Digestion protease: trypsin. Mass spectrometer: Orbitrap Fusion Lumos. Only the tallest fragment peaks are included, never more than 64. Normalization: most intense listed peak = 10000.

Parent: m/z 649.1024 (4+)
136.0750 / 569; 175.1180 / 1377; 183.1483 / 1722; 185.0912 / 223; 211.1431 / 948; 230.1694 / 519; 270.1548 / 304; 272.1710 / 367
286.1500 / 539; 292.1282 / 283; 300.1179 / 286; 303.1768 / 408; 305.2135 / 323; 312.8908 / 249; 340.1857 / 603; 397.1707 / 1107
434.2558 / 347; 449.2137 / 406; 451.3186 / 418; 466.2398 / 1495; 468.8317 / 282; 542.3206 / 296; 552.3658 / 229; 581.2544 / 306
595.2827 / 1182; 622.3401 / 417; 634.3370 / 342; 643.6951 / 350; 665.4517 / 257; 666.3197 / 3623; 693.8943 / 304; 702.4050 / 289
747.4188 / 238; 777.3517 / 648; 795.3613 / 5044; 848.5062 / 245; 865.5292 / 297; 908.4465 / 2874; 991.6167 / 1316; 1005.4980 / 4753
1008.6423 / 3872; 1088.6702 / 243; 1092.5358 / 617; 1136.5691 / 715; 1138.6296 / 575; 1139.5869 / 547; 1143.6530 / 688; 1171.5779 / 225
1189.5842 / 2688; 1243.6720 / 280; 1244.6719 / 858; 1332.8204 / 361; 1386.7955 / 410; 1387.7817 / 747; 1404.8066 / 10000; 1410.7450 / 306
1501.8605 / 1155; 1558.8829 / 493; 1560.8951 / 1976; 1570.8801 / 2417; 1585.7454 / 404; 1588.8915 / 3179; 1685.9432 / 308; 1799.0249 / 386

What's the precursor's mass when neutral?
The calculation (m/z − 1.00728) × 4 returns 2592.380 Da.

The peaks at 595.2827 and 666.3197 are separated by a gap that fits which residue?
They sit 71.0370 apart, and that matches alanine (A) (residue mass 71.0371).

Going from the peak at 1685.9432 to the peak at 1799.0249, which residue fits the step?
The step is 113.0817; leucine or isoleucine (L/I) has residue mass 113.0841 and matches it.

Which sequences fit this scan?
{"[TMTpro]-K[TMTpro]RDPPSDPSPLEAEYQR": "very high"}

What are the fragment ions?
175.1180 y_1; 303.1768 y_2; 466.2398 y_3; 595.2827 y_4; 666.3197 y_5; 795.3613 y_6; 908.4465 y_7; 1005.4980 y_8; 1092.5358 y_9; 1189.5842 y_10; 1585.7454 y_14; 1008.6423 b_3; 1404.8066 b_7; 1501.8605 b_8; 1588.8915 b_9; 1685.9432 b_10; 1799.0249 b_11; 286.1500 y_2-NH3; 449.2137 y_3-NH3; 777.3517 y_6-H2O; 1171.5779 y_10-H2O; 991.6167 b_3-NH3; 1088.6702 b_4-NH3; 1386.7955 b_7-H2O; 1387.7817 b_7-NH3; 1570.8801 b_9-H2O; 1560.8951 a_9; 183.1483 int(PL-CO); 185.0912 int(PS); 211.1431 int(PL); 292.1282 int(YQ); 300.1179 int(PSD); 340.1857 int(PLE); 397.1707 int(DPPS); 581.2544 int(PPSDPS); 136.0750 imm. Y; 305.2135 whole tag